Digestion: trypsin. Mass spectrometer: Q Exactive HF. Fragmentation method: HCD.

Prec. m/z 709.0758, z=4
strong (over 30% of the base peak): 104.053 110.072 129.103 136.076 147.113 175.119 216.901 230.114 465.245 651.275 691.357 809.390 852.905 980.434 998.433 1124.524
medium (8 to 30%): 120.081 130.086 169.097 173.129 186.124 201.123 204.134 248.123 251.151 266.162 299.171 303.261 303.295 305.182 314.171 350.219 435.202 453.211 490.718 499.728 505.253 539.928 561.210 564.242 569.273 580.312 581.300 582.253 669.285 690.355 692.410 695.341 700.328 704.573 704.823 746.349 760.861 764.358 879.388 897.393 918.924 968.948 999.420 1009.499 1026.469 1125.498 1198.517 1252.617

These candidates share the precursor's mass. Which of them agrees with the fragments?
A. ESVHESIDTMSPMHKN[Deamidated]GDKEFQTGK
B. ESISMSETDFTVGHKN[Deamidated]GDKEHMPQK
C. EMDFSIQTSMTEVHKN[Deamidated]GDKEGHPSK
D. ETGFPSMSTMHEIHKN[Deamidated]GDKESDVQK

The answer is A, ESVHESIDTMSPMHKN[Deamidated]GDKEFQTGK. Per candidate, the matched b and y ions number 21 for A, 1 for B, 1 for C and 2 for D.

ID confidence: 0.99
Assignments: 104.053 [Imm-M], 110.072 [Imm-H], 120.081 [Imm-F], 129.103 [y1-H2O], 130.086 [y1-NH3], 147.113 [y1], 173.129 [internal SI-CO], 186.124 [y2-H2O], 201.123 [internal SI], 204.134 [y2], 230.114 [internal QT], 266.162 [internal HK], 305.182 [y3], 435.202 [b4-H2O], 453.211 [b4], 490.718 [b9-H2O^2], 499.728 [b9^2], 505.253 [y9^2], 539.928 [y14^3], 564.242 [b5-H2O], 580.312 [y5], 582.253 [b5], 651.275 [b6-H2O], 669.285 [b6], 695.341 [y12^2], 704.573 [precursor-H2O^4], 704.823 [precursor-NH3^4], 760.861 [y13^2], 764.358 [b7-H2O], 809.390 [y14^2], 852.905 [y15^2], 879.388 [b8-H2O], 897.393 [b8], 968.948 [y17^2], 980.434 [b9-H2O], 998.433 [b9], 1009.499 [y9], 1026.469 [y18^2], 1124.524 [y10], 1198.517 [b11-H2O], 1252.617 [y11]